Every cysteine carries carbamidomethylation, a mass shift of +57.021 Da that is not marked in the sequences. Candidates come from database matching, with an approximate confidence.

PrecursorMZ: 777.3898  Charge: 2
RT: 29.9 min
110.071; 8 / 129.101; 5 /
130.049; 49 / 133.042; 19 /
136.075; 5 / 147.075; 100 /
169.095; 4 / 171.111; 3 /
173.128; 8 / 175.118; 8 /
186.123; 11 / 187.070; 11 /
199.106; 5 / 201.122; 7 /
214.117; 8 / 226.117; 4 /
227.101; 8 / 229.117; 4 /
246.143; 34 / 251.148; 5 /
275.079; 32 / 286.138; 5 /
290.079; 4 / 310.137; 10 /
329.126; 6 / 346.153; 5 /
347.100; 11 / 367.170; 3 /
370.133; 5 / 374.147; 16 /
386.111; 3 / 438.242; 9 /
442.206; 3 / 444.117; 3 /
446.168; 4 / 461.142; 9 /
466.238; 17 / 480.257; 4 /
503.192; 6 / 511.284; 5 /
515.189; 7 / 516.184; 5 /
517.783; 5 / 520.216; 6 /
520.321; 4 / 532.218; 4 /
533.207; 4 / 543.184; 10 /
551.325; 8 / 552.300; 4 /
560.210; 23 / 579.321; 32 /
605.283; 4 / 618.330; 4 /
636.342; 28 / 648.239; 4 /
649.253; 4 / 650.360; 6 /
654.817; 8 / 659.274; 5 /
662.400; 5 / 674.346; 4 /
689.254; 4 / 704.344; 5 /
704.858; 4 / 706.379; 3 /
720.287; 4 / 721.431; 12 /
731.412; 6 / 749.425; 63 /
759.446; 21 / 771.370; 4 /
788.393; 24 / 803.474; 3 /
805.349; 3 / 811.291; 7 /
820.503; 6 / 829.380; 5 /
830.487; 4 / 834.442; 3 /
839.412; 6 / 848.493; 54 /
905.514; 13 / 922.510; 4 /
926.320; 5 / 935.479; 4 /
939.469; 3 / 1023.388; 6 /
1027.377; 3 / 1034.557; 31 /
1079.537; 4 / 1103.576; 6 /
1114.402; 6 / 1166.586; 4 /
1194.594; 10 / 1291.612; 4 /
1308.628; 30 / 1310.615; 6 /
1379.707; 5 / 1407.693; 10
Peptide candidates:
* VTQHLGIVGECNVQ, 99%
Modifications: only the fixed ones | Elemental formula: C65H108N20O22S | Intensity explained: 71% | Backbone bonds with an ion: 11 of 13 | Protein's organism: Homo sapiens | Measured neutral mass: 1552.765 Da
Ion assignments: 110.071 -> imm. H, 130.049 -> y1-NH3, 133.042 -> imm. C(cam), 147.075 -> y1, 171.111 -> internal LG, 173.128 -> a2, 186.123 -> internal NV-CO, 187.070 -> internal GE, 201.122 -> b2, 214.117 -> internal NV, 229.117 -> y2-NH3, 246.143 -> y2, 251.148 -> internal HL, 275.079 -> internal CN, 286.138 -> internal VGE, 290.079 -> internal EC, 347.100 -> internal GEC, 367.170 -> internal TQH, 374.147 -> internal CNV, 438.242 -> a4, 446.168 -> internal VGEC, 461.142 -> internal GECN, 466.238 -> b4, 480.257 -> internal TQHL, 503.192 -> y4-NH3, 517.783 -> b10^2, 520.216 -> y4, 551.325 -> a5, 579.321 -> b5, 618.330 -> b6-H2O, 636.342 -> b6, 649.253 -> y5, 654.817 -> b12^2, 689.254 -> y6-NH3, 721.431 -> a7, 731.412 -> b7-H2O, 749.425 -> b7, 805.349 -> y7, 820.503 -> a8, 830.487 -> b8-H2O, 848.493 -> b8, 905.514 -> b9, 1034.557 -> b10, 1166.586 -> a11, 1194.594 -> b11, 1291.612 -> b12-NH3, 1308.628 -> b12, 1379.707 -> a13, 1407.693 -> b13

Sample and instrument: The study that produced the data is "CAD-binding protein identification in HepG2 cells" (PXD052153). The sample was sourced from Homo sapiens. The protease here was trypsin. Run on Q Exactive, fragmented with HCD.